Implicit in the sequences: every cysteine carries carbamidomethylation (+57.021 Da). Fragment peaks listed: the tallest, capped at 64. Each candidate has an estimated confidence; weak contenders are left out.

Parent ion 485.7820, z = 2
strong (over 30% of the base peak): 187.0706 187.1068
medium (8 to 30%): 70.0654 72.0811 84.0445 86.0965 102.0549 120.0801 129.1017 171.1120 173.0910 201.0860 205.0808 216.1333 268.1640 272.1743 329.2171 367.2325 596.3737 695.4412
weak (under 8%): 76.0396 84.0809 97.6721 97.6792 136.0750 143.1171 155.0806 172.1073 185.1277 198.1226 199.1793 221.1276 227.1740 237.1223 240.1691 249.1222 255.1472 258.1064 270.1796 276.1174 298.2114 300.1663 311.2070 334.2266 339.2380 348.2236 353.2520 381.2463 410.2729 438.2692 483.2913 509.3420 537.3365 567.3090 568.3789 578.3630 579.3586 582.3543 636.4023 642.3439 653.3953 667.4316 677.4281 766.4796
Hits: {"SKLPGIVAEG": "firm, 99%"}
Precursor mass error: -0.1 ppm
From protein: Antithrombin-III (SERPINC1, P01008)
Species: Homo sapiens
Observed mass: 969.549 Da
Residues whose order the peaks leave open: S1-K2, P4-G5
Assignments:
* 70.0654 = imm(P)
* 72.0811 = imm(V)
* 76.0396 = y1
* 84.0445 = imm(E-H2O)
* 84.0809 = imm(K-NH3)
* 86.0965 = imm(L/I)
* 102.0549 = imm(E)
* 187.0706 = y2-H2O
* 198.1226 = b2-H2O
* 205.0808 = y2
* 216.1333 = b2
* 258.1064 = y3-H2O
* 268.1640 = internal LPG
* 270.1796 = internal GIV
* 276.1174 = y3
* 311.2070 = b3-H2O
* 329.2171 = b3
* 339.2380 = internal KLP
* 348.2236 = b7 2+
* 367.2325 = internal PGIV
* 381.2463 = internal LPGI
* 438.2692 = internal PGIVA
* 483.2913 = b5
* 567.3090 = internal PGIVAE
* 568.3789 = a6
* 578.3630 = b6-H2O
* 596.3737 = b6
* 642.3439 = y7
* 677.4281 = b7-H2O
* 695.4412 = b7
* 766.4796 = b8

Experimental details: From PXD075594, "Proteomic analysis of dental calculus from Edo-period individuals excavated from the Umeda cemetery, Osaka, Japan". Organism of origin: Homo sapiens. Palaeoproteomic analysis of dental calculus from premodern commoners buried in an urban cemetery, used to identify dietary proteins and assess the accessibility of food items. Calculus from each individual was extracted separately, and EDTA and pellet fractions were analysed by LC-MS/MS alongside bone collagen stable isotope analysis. Experimental condition: material: dental calculus (archaeological). Enzyme used for proteolysis: trypsin. Which instrument and fragmentation? Q Exactive Plus and HCD.